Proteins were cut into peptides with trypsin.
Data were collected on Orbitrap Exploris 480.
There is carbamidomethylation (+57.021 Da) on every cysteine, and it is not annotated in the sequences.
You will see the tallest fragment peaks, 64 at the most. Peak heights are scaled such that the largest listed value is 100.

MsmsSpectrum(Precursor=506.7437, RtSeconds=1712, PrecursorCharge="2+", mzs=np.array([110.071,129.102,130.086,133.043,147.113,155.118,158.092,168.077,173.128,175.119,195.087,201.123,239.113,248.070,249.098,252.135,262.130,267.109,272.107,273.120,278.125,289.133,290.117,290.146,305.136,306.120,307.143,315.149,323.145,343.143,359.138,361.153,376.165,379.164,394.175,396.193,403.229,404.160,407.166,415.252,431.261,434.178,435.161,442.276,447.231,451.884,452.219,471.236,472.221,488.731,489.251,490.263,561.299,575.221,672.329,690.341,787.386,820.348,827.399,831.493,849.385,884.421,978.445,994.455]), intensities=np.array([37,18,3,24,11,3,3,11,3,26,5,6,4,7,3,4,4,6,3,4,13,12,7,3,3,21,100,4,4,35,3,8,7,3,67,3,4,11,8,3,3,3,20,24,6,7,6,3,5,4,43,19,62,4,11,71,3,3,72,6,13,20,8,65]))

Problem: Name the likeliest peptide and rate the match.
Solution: QGHEASIDR (prob. 0.99)

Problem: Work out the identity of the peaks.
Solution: {"110.071": "immonium H", "158.092": "a2", "168.077": "b2-H2O", "173.128": "int(SI-CO)", "175.119": "y1", "195.087": "int(GH)", "201.123": "int(SI)", "239.113": "int(HE-CO)", "249.098": "int(HE-H2O)", "267.109": "int(HE)", "273.120": "y2-NH3", "290.146": "y2", "305.136": "b3-H2O", "306.120": "b3-NH3", "323.145": "b3", "403.229": "y3", "434.178": "b4-H2O", "435.161": "b4-NH3", "490.263": "y4", "561.299": "y5", "672.329": "y6-H2O", "690.341": "y6", "827.399": "y7", "884.421": "y8"}